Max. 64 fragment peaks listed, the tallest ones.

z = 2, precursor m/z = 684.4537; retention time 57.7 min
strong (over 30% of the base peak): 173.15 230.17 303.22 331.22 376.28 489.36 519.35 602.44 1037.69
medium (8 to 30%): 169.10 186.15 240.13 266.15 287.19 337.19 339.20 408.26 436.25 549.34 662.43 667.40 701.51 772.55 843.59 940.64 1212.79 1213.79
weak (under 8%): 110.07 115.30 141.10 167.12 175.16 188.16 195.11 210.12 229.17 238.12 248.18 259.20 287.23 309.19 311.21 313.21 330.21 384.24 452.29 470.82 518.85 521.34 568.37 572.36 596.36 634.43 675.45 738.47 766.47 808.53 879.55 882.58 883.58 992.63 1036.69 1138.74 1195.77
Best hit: (+229.16)-TPPAAVLLK(+229.16) (confidence 99%)
Elemental formula: C59[13C]8H116N12[15N]2O15 | Calculated monoisotopic mass: 1366.8954 Da | Precursor mass error: -1.8 ppm | Intensity explained: 76% | Backbone bonds with an ion: 8 of 8 | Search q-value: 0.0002 | Observed mass: 1366.893 Da | Order taken from the database: none
Annotation: {"int(PA-CO)": 141.10, "int(PP-CO)": 167.12, "int(PA)": 169.10, "int(PP)": 195.11, "whole tag": 230.17, "int(PAA)": 240.13, "int(PPA)": 266.15, "a1": 303.22, "b1": 331.22, "int(PPAA)": 337.19, "int(PAAV)": 339.20, "y1": 376.28, "int(PPAAV)": 436.25, "int(PAAVL)": 452.29, "y7 2+": 470.82, "y2": 489.36, "y8 2+": 519.35, "int(PPAAVL)": 549.34, "a4": 568.37, "b4": 596.36, "y3": 602.44, "b5": 667.40, "prec-H2O 2+": 675.45, "y4": 701.51, "a6": 738.47, "b6": 766.47, "y5": 772.55, "y6": 843.59, "b7": 879.55, "y7": 940.64, "b8": 992.63, "y8": 1037.69}

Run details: The digesting enzyme was trypsin. Spectra from Q Exactive, fragmentation method HCD.